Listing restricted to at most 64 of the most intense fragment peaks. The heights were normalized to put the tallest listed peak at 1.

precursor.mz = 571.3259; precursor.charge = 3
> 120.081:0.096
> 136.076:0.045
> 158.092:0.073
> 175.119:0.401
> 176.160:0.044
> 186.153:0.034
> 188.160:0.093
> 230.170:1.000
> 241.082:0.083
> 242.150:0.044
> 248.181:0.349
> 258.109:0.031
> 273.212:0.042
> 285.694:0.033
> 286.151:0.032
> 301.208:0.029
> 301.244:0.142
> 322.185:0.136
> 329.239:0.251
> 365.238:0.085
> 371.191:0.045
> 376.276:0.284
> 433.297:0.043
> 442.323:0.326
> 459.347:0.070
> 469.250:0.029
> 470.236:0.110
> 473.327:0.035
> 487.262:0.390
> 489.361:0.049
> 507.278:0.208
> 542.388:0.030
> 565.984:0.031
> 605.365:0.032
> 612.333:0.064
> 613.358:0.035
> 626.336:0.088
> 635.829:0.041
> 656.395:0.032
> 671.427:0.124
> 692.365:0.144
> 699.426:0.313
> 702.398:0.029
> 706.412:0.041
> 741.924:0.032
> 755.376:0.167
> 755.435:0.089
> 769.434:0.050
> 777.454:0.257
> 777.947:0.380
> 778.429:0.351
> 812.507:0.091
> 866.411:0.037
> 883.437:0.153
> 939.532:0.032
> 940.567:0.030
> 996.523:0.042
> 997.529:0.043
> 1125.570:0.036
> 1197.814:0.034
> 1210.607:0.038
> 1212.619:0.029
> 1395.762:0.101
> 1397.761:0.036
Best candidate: [+229.1629]-VLQELQERPSQR
How sure: firm
Modifications: a TMT 6/10/11-plex tag on the N-terminus | Chemical formula: C70[13C]4H127N22[15N]O23 | Mass error: -1.2 ppm | Bonds covered: 8 of 11 | Protein match: TBC1 domain family member 30 (TBC1D30, Q9Y2I9) | Protein's organism: Homo sapiens | Observed mass: 1710.956 Da | Residues the ladder does not order: Q3-E4, P9-Q11
Fragment assignments:
y1: 175.119
y4: 487.262
y5(2+): 322.185
y8(2+): 507.278
y10(2+): 635.829
y11(2+): 692.365
b1: 329.239
b2: 442.323
b4: 699.426
b5: 812.507
b6: 940.567
b8(2+): 613.358
b11(2+): 769.434
y1-NH3: 158.092
y2-NH3: 286.151
y4-H2O: 469.250
y4-NH3: 470.236
y5-NH3: 626.336
y6-NH3: 755.376
y7-NH3: 883.437
y8-NH3: 996.523
y9-NH3: 1125.570
a1: 301.244
a3: 542.388
a4: 671.427
internal LQ: 242.150
internal QE: 258.109
internal LQE: 371.191
whole tag: 230.170
y8-NH3 iso1: 997.529

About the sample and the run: The sample under study is from Homo sapiens. Sample details: material: lung tissue; clinical group: never-smoker lung adenocarcinoma without EGFR or ALK alteration; extract: tryptic peptides, high-pH reversed-phase fraction, global proteome; fraction: 18. Protease: trypsin. Peptides were fragmented with HCD and the spectra were recorded on Q Exactive.